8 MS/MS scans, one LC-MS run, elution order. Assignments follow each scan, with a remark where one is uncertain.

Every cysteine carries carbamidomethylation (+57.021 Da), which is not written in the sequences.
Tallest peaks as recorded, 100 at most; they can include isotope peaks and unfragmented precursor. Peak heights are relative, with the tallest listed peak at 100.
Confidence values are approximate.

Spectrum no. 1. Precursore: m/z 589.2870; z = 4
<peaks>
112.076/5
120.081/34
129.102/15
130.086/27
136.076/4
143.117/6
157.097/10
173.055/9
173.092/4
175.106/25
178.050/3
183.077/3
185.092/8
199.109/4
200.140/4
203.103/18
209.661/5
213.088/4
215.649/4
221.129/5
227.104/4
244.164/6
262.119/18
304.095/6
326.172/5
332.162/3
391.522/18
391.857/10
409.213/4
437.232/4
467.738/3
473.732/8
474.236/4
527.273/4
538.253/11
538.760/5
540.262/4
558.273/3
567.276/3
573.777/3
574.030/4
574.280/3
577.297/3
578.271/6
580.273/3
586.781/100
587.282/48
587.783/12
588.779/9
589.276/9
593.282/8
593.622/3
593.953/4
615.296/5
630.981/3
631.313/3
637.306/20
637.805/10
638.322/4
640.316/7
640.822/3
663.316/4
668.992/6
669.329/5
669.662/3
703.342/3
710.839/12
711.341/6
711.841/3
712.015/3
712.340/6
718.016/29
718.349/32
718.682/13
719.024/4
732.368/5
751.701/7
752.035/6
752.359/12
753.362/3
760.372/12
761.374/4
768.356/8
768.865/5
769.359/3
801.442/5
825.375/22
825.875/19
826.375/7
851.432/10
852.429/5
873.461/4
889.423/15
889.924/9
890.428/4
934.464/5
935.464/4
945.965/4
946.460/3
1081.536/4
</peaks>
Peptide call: TTFNIKNDFTPEEEEEVRR
Probability: 99%
Alternatives: nothing close
Annotation:
m/z 215.649: y3^2 +VRR
m/z 409.213: y6^2 +EEE
m/z 473.732: y7^2 +E
m/z 538.253: y8^2 +E
m/z 586.781: y9^2 +P
m/z 391.522: y9^3
m/z 637.306: y10^2 +T
m/z 710.839: y11^2 +F
m/z 768.356: y12^2 +D
m/z 825.375: y13^2 +N
m/z 889.423: y14^2 +K
m/z 593.282: y14^3
m/z 945.965: y15^2 +I
m/z 630.981: y15^3
m/z 668.992: y16^3 +N
m/z 718.016: y17^3 +F
m/z 538.760: y17^4
m/z 751.701: y18^3 +T
m/z 203.103: b2 +TT
m/z 577.297: b5 +FNI
m/z 934.464: b8 +KND
m/z 467.738: b8^2
m/z 1081.536: b9 +F
m/z 640.316: b11^2 +TP
m/z 578.271: y9-NH3^2
m/z 185.092: b2-H2O
m/z 332.162: b3-H2O
m/z 175.106: a2
m/z 199.109: internal-TP
m/z 227.104: internal-PE
m/z 262.119: internal-FN
m/z 120.081: Imm-F
m/z 391.857: y9^3 13C
m/z 474.236: y7^2 13C
m/z 587.282: y9^2 13C
m/z 587.783: y9^2 13C2
m/z 631.313: y15^3 13C
m/z 637.805: y10^2 13C
m/z 640.822: b11^2 13C
m/z 669.329: y16^3 13C
m/z 669.662: y16^3 13C2
m/z 711.341: y11^2 13C
m/z 711.841: y11^2 13C2
m/z 718.349: y17^3 13C
m/z 718.682: y17^3 13C2
m/z 752.035: y18^3 13C
m/z 825.875: y13^2 13C
m/z 826.375: y13^2 13C2
m/z 889.924: y14^2 13C
m/z 890.428: y14^2 13C2
m/z 935.464: b8 13C
m/z 946.460: y15^2 13C

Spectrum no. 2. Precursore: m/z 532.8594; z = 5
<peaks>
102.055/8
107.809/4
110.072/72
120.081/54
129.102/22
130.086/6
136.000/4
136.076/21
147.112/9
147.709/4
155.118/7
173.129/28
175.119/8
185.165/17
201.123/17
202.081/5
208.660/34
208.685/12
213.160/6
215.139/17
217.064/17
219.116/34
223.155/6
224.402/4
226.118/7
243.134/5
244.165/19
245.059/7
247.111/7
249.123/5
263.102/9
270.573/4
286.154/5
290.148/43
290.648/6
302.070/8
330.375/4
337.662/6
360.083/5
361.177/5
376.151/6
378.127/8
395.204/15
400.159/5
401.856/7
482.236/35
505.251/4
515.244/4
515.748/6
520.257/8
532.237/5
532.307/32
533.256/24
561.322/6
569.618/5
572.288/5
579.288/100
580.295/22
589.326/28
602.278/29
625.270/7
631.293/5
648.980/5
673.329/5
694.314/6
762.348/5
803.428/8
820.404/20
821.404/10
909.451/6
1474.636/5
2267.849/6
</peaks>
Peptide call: M(ox)VEPQHLDQLLHPQFHDPSGYR
Probability: 90%
Alternatives: nothing close
Annotation:
m/z 175.119: y1 +R
m/z 395.204: y3 +GY
m/z 482.236: y4 +S
m/z 579.288: y5 +P
m/z 290.148: y5^2
m/z 694.314: y6 +D
m/z 602.278: y10^2
m/z 401.856: y10^3
m/z 247.111: b2 +M(ox)V
m/z 376.151: b3 +E
m/z 219.116: a2
m/z 226.118: internal-PQ
m/z 400.159: internal-FHD
m/z 625.270: internal-PQFHD
m/z 102.055: Imm-E
m/z 110.072: Imm-H
m/z 120.081: Imm-F
m/z 136.076: Imm-Y
m/z 290.648: y5^2 13C
m/z 580.295: y5 13C

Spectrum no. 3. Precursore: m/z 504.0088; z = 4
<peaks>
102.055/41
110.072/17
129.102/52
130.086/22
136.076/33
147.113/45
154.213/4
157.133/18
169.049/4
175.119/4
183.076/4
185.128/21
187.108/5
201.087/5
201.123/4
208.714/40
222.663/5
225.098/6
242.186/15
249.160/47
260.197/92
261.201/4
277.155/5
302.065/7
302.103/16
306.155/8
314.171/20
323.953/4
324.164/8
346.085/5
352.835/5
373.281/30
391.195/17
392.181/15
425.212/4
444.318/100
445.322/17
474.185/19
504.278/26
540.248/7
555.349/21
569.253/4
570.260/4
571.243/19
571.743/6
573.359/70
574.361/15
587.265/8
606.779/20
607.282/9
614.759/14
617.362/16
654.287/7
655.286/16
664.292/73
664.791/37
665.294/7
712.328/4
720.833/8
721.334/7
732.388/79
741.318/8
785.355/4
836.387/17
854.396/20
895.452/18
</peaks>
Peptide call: VSHTDNSLKDDDLEAILK
Probability: 99%
Alternatives: nothing close
Annotation:
m/z 147.113: y1 +K
m/z 260.197: y2 +L
m/z 373.281: y3 +I
m/z 444.318: y4 +A
m/z 222.663: y4^2
m/z 573.359: y5 +E
m/z 187.108: b2 +VS
m/z 324.164: b3 +H
m/z 425.212: b4 +T
m/z 540.248: b5 +D
m/z 654.287: b6 +N
m/z 741.318: b7 +S
m/z 854.396: b8 +L
m/z 606.779: b11^2 +KDD
m/z 664.292: b12^2 +D
m/z 720.833: b13^2 +L
m/z 785.355: b14^2 +E
m/z 129.102: y1-H2O
m/z 130.086: y1-NH3
m/z 242.186: y2-H2O
m/z 555.349: y5-H2O
m/z 306.155: b3-H2O
m/z 836.387: b8-H2O
m/z 655.286: b12-H2O^2
m/z 712.328: b13-NH3^2
m/z 157.133: internal-AI-CO
m/z 183.076: internal-EA-H2O
m/z 185.128: internal-AI
m/z 201.087: internal-EA
m/z 201.123: internal-SL
m/z 225.098: internal-SH
m/z 314.171: internal-LEA
m/z 346.085: internal-DDD
m/z 474.185: internal-KDDD
m/z 102.055: Imm-E
m/z 110.072: Imm-H
m/z 261.201: y2 13C
m/z 445.322: y4 13C
m/z 574.361: y5 13C
m/z 607.282: b11^2 13C
m/z 664.791: b12^2 13C
m/z 665.294: b12^2 13C2
m/z 721.334: b13^2 13C
Further peaks fit a co-eluting peptide: LYDLLSER (2+), giving y1 175.119, b2 277.155, y3 391.195, b3 392.181, y4 504.278, y5 617.362, y6 732.388, y7 895.452

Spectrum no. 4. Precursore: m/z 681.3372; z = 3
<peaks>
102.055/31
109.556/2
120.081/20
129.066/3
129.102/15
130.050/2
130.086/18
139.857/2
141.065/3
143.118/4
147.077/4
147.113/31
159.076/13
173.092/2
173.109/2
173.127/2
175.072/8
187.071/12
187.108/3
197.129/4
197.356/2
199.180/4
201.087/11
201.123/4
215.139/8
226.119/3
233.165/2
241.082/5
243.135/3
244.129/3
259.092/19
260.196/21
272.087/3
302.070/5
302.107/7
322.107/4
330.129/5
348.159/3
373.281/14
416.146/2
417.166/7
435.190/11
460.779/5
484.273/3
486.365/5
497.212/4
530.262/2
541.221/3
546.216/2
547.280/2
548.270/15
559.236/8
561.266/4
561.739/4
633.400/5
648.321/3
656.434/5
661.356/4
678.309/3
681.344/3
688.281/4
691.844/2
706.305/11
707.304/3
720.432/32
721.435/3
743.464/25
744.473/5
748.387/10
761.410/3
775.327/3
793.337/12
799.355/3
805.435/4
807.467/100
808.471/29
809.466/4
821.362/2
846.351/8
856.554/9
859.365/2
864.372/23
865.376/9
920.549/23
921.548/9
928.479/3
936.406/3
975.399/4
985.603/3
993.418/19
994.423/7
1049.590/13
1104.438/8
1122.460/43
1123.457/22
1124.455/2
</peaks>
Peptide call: GEDKEFSAEEISSM(ox)ILIK
Probability: 99%
Alternatives: nothing close
Annotation:
m/z 147.113: y1 +K
m/z 260.196: y2 +I
m/z 373.281: y3 +L
m/z 486.365: y4 +I
m/z 633.400: y5 +M(ox)
m/z 720.432: y6 +S
m/z 807.467: y7 +S
m/z 920.549: y8 +I
m/z 460.779: y8^2
m/z 1049.590: y9 +E
m/z 928.479: y16^2
m/z 187.071: b2 +GE
m/z 559.236: b5 +DKE
m/z 706.305: b6 +F
m/z 793.337: b7 +S
m/z 864.372: b8 +A
m/z 993.418: b9 +E
m/z 497.212: b9^2
m/z 1122.460: b10 +E
m/z 561.739: b10^2
m/z 129.102: y1-H2O
m/z 130.086: y1-NH3
m/z 656.434: y6-CH4SO
m/z 743.464: y7-CH4SO
m/z 856.554: y8-CH4SO
m/z 541.221: b5-H2O
m/z 775.327: b7-H2O
m/z 975.399: b9-H2O
m/z 159.076: a2
m/z 678.309: a6
m/z 147.077: internal-SS-CO
m/z 173.092: internal-AE-CO
m/z 173.127: internal-IS-CO
m/z 175.072: internal-SS
m/z 201.087: internal-AE
m/z 201.123: internal-IS
m/z 215.139: internal-EI-CO
m/z 241.082: internal-EE-H2O
m/z 243.135: internal-EI
m/z 244.129: internal-DK
m/z 259.092: internal-EE
m/z 322.107: internal-SSM(ox)
m/z 330.129: internal-AEE
m/z 348.159: internal-SM(ox)I
m/z 435.190: internal-EFSA
m/z 102.055: Imm-E
m/z 120.081: Imm-F
m/z 707.304: b6 13C
m/z 721.435: y6 13C
m/z 744.473: y7-CH4SO 13C
m/z 808.471: y7 13C
m/z 865.376: b8 13C
m/z 921.548: y8 13C
m/z 994.423: b9 13C
m/z 1123.457: b10 13C
m/z 1124.455: b10 13C2

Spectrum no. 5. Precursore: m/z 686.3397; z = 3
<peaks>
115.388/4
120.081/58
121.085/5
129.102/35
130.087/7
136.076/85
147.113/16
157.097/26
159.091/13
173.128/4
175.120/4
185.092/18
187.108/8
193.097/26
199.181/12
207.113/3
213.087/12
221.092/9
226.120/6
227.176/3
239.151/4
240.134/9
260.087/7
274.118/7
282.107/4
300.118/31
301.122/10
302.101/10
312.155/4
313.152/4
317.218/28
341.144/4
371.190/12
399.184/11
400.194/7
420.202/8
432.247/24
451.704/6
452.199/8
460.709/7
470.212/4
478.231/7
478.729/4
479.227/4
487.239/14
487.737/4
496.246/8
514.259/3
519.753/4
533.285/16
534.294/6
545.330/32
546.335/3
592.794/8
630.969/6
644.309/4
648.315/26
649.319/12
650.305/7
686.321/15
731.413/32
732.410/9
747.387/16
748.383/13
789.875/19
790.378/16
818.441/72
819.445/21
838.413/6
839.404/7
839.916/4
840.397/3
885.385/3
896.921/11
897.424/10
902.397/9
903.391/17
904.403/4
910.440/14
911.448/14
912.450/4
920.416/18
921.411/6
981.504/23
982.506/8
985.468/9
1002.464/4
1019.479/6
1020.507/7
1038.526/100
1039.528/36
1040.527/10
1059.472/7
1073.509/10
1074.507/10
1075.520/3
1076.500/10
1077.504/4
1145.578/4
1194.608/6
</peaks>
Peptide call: QKEQFSDGVGYSWIDGLK
Probability: 99%
Alternatives: nothing close
Annotation:
m/z 147.113: y1 +K
m/z 317.218: y3 +GL
m/z 432.247: y4 +D
m/z 545.330: y5 +I
m/z 731.413: y6 +W
m/z 818.441: y7 +S
m/z 981.504: y8 +Y
m/z 1038.526: y9 +G
m/z 1194.608: y11 +GV
m/z 514.259: b4
m/z 920.416: b8
m/z 460.709: b8^2
m/z 1019.479: b9 +V
m/z 1076.500: b10 +G
m/z 129.102: y1-H2O
m/z 130.087: y1-NH3
m/z 1020.507: y9-H2O
m/z 239.151: b2-H2O
m/z 240.134: b2-NH3
m/z 120.081: b2-H2O^2
m/z 185.092: b3-NH3^2
m/z 496.246: b4-H2O
m/z 644.309: b5-NH3
m/z 902.397: b8-H2O
m/z 903.391: b8-NH3
m/z 451.704: b8-H2O^2
m/z 452.199: b8-NH3^2
m/z 1059.472: b10-NH3
m/z 157.097: internal-GV
m/z 193.097: internal-GY-CO
m/z 221.092: internal-GY
m/z 260.087: internal-SDG
m/z 274.118: internal-SW
m/z 136.076: Imm-Y
m/z 159.091: Imm-W
m/z 546.335: y5 13C
m/z 732.410: y6 13C
m/z 819.445: y7 13C
m/z 982.506: y8 13C
m/z 1039.528: y9 13C
m/z 1040.527: y9 13C2
m/z 1077.504: b10 13C

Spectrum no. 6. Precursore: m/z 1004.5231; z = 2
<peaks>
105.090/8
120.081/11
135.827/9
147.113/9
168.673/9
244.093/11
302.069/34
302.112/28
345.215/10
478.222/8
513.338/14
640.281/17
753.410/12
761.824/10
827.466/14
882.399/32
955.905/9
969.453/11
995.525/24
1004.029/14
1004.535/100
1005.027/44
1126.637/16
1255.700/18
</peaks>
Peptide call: EMLEHLESVLANEPVAVK
Probability: 90%
Alternatives: nothing close
Annotation:
m/z 147.113: y1 +K
m/z 513.338: y5
m/z 827.466: y8 +ANE
m/z 1126.637: y11 +SVL
m/z 1255.700: y12 +E
m/z 753.410: y14^2 +HL
m/z 640.281: b5
m/z 882.399: b7 +LE
m/z 969.453: b8 +S
m/z 995.525: prec-H2O^2
m/z 244.093: internal-NE

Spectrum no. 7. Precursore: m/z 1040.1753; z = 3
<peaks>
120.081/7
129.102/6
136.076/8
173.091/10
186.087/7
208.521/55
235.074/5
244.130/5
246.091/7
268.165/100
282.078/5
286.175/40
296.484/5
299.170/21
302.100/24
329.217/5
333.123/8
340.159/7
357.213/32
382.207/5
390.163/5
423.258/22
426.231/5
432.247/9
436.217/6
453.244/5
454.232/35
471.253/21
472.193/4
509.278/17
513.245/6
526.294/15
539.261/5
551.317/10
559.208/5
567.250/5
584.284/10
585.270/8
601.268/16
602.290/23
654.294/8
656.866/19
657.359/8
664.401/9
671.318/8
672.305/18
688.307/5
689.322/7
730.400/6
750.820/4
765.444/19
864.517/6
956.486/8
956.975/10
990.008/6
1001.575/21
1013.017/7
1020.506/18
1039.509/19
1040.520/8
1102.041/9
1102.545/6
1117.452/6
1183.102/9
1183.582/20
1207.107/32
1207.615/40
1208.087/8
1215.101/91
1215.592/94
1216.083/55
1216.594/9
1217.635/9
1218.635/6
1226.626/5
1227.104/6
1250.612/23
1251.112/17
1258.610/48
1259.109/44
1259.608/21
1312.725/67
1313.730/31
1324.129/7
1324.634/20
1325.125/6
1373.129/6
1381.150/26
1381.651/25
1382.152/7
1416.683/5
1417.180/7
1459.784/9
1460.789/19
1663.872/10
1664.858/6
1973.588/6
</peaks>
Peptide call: no confident match

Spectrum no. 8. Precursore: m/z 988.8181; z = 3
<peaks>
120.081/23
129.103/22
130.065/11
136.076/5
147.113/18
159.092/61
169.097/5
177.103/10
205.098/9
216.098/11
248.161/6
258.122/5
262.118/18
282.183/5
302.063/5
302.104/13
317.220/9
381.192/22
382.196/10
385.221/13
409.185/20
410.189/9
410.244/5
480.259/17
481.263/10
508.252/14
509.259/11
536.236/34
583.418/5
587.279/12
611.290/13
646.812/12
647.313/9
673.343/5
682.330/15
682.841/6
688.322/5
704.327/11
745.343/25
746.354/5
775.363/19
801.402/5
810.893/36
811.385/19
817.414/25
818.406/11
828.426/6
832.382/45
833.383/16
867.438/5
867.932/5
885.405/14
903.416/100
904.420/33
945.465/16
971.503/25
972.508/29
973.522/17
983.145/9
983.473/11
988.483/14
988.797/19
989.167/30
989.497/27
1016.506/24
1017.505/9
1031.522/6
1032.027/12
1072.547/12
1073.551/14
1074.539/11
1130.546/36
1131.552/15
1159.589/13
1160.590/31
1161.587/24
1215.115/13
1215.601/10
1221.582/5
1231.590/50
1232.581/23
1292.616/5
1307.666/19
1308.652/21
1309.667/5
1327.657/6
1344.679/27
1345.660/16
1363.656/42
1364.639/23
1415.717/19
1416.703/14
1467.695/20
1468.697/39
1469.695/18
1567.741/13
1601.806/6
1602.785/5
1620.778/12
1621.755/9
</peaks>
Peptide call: KEDYPAIQFEAAWALTNIASGTSDHTK
Probability: 99%
Alternatives: nothing close
Annotation:
m/z 147.113: y1 +K
m/z 248.161: y2 +T
m/z 385.221: y3 +H
m/z 587.279: y5 +SD
m/z 688.322: y6 +T
m/z 745.343: y7 +G
m/z 832.382: y8 +S
m/z 903.416: y9 +A
m/z 1016.506: y10 +I
m/z 1130.546: y11 +N
m/z 1231.590: y12 +T
m/z 1344.679: y13 +L
m/z 1415.717: y14 +A
m/z 1601.806: y15 +W
m/z 801.402: y15^2
m/z 1074.539: y20^2
m/z 1215.115: y23^2 +PAI
m/z 536.236: b4
m/z 704.327: b6 +PA
m/z 817.414: b7 +I
m/z 945.465: b8 +Q
m/z 1221.582: b10 +FE
m/z 611.290: b10^2
m/z 1292.616: b11 +A
m/z 646.812: b11^2
m/z 1363.656: b12 +A
m/z 682.330: b12^2
m/z 775.363: b13^2 +W
m/z 1620.778: b14 +A
m/z 810.893: b14^2
m/z 867.438: b15^2 +L
m/z 1031.522: b18^2 +TNI
m/z 129.103: y1-H2O
m/z 885.405: y9-H2O
m/z 1327.657: y13-NH3
m/z 1345.660: b12-H2O
m/z 1602.785: b14-H2O
m/z 169.097: internal-PA
m/z 216.098: internal-TN
m/z 258.122: internal-AW
m/z 282.183: internal-PAI
m/z 410.244: internal-PAIQ
m/z 120.081: Imm-F
m/z 136.076: Imm-Y
m/z 159.092: Imm-W
m/z 647.313: b11^2 13C
m/z 833.383: y8 13C
m/z 867.932: b15^2 13C
m/z 904.420: y9 13C
m/z 1017.505: y10 13C
m/z 1032.027: b18^2 13C
m/z 1131.552: y11 13C

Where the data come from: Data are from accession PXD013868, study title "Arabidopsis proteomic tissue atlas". The material is from Arabidopsis thaliana. Experimental condition: strain: Columbia-0; genotype: wild type. The proteins had been digested by trypsin. Fragmentation was carried out by HCD, with Q Exactive HF as the instrument.